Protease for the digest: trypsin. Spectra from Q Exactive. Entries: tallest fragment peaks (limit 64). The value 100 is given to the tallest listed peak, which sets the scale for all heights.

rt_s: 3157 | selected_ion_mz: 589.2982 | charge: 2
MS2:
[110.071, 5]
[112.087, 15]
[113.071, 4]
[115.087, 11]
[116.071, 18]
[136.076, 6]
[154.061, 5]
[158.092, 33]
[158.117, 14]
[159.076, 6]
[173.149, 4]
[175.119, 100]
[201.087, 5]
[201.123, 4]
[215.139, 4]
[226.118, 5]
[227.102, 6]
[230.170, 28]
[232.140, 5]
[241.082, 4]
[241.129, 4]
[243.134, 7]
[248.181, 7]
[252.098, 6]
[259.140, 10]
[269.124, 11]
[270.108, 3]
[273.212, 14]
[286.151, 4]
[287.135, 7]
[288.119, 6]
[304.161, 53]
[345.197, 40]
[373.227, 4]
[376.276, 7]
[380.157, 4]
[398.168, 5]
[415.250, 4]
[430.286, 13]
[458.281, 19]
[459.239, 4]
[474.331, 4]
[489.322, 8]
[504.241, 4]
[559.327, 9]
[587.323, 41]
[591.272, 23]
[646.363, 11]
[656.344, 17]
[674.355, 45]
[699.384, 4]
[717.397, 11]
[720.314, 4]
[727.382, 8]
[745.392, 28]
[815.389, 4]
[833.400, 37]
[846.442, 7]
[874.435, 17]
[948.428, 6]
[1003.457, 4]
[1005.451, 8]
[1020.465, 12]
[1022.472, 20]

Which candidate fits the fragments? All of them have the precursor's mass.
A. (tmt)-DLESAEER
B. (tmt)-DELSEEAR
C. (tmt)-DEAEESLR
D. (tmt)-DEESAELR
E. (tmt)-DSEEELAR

Option A, (tmt)-DLESAEER.

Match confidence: firm
Matched peaks: 175.119 y1, 304.161 y2, 674.355 b4, 587.323 b3, 345.197 b1, 833.400 y7, 158.092 y1-NH3, 230.170 whole tag, 745.392 b5, 591.272 y5, 458.281 b2, 874.435 b6, 656.344 b4-H2O, 112.087 immonium R-NH3, 430.286 a2, 717.397 a5, 646.363 a4, 559.327 a3, 727.382 b5-H2O, 287.135 y2-NH3, 846.442 a6, 243.134 int. LE, 159.076 int. SA, 288.119 int. ESA, 201.087 int. AE, 720.314 y6, 504.241 y4, 215.139 int. LE-CO, 286.151 y2-H2O, 815.389 y7-H2O, 270.108 int. ESA-H2O